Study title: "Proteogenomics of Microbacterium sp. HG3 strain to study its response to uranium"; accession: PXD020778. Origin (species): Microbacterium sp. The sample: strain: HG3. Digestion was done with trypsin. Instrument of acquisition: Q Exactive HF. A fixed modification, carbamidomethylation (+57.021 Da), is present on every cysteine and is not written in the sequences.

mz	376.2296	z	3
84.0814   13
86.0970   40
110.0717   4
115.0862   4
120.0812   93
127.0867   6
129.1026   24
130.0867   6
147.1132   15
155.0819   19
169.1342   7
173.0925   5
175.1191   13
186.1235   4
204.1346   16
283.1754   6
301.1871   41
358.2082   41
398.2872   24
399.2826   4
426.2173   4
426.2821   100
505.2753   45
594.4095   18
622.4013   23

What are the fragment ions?
- imm. K-NH3, 84.0814
- imm. L/I, 86.0970
- imm. F, 120.0812
- internal-GP-CO, 127.0867
- y1-H2O, 129.1026
- y1-NH3, 130.0867
- y1, 147.1132
- internal-GP, 155.0819
- y2-H2O, 186.1235
- y2, 204.1346
- y3-H2O, 283.1754
- y3, 301.1871
- y4, 358.2082
- a4, 398.2872
- b4, 426.2821
- y5, 505.2753
- a6, 594.4095
- b6, 622.4013

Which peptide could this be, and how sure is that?
#1 VRGIPVFGPGK | very high, 99%